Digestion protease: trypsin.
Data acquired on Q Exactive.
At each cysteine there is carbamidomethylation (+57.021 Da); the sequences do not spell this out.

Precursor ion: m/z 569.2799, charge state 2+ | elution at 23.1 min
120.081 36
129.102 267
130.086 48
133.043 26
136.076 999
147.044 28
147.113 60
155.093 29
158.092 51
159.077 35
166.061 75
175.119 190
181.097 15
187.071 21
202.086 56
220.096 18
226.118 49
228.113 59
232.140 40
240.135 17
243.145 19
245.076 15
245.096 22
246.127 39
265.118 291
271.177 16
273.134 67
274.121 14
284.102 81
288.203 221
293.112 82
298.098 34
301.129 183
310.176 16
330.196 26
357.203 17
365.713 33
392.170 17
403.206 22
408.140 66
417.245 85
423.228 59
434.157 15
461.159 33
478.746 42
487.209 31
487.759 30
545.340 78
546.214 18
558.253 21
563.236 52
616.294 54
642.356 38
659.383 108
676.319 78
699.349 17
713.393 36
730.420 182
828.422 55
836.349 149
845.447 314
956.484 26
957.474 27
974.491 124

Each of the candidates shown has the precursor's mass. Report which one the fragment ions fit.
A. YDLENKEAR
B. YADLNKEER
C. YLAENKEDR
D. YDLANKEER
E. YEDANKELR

E, namely YEDANKELR.

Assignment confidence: 99%
Peak identities:
| m/z | ion |
|---|---|
| 136.076 | imm Y |
| 845.447 | y(7) |
| 265.118 | a(2) |
| 288.203 | y(2) |
| 175.119 | y(1) |
| 730.420 | y(6) |
| 974.491 | y(8) |
| 659.383 | y(5) |
| 417.245 | y(3) |
| 293.112 | b(2) |
| 545.340 | y(4) |
| 408.140 | b(3) |
| 423.228 | y(7)^2 |
| 828.422 | y(7)-17 |
| 158.092 | y(1)-17 |
| 478.746 | y(8)-18^2 |
| 642.356 | y(5)-17 |
| 713.393 | y(6)-17 |
| 159.077 | internal DA-28 |
| 365.713 | y(6)^2 |
| 956.484 | y(8)-18 |
| 330.196 | y(5)^2 |
| 187.071 | internal DA |
| 243.145 | internal NK |
| 357.203 | y(6)-17^2 |
| 271.177 | y(2)-17 |
| 245.076 | internal ED |